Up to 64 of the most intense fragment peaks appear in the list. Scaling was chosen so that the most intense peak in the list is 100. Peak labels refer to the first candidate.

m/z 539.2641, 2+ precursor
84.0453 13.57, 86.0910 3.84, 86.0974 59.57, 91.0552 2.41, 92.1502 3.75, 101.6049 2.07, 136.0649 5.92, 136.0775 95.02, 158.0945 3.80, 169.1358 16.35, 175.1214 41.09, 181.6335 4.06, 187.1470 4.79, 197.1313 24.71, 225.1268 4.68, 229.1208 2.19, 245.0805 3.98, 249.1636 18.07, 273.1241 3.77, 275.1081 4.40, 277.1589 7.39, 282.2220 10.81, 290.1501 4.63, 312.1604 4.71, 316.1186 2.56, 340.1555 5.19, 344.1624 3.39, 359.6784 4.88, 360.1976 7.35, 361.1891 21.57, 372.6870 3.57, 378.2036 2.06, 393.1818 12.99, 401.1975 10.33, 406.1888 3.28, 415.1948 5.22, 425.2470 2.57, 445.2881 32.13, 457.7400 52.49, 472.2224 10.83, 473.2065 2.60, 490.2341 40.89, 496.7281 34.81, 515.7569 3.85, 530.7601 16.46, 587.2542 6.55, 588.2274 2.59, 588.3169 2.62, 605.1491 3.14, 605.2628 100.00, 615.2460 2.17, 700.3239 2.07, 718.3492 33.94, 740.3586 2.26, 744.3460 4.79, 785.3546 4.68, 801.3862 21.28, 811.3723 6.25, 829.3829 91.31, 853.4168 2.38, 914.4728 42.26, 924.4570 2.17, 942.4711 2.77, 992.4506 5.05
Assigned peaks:
m/z 84.0453: E-H2O immonium
m/z 86.0974: L/I immonium
m/z 136.0775: Y immonium
m/z 158.0945: y1-NH3
m/z 169.1358: int. LT(-18.01)-CO
m/z 175.1214: y1
m/z 197.1313: int. LT(-18.01)
m/z 229.1208: int. LD
m/z 245.0805: int. DE
m/z 249.1636: a2
m/z 273.1241: y2-NH3
m/z 277.1589: b2
m/z 290.1501: y2
m/z 312.1604: int. T(-18.01)LD
m/z 316.1186: int. DEA
m/z 344.1624: y3-NH3
m/z 359.6784: y6²⁺
m/z 360.1976: b3
m/z 361.1891: y3
m/z 401.1975: y7²⁺
m/z 425.2470: int. LT(-18.01)LD
m/z 457.7400: y8²⁺
m/z 472.2224: y4-H2O
m/z 473.2065: y4-NH3
m/z 490.2341: y4
m/z 530.7601: precursor-NH3²⁺
m/z 587.2542: y5-H2O
m/z 588.3169: b5
m/z 605.2628: y5
m/z 718.3492: y6
m/z 801.3862: y7
m/z 914.4728: y8
Candidate sequences:
1. YLT(-18.01)LDEADR	90%
Modified residues: dehydration on T3
Calculated monoisotopic mass: 1076.5138 Da
Error: -0.2 ppm
Share of listed intensity explained: 71%
Backbone bonds with an ion: 8 of 8
From protein: DEAD-box ATP-dependent RNA helicase 35 (RH35, Q9LU46)
Measured neutral mass: 1076.514 Da

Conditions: Organism of origin: Arabidopsis thaliana. Sample details: genotype: DCS2 overexpression (YFP tag); treatment: immunoprecipitation bait DCS2 (YFP tag). The enzyme used for digestion was trypsin. MS2 spectra: HCD, acquired on Orbitrap Fusion.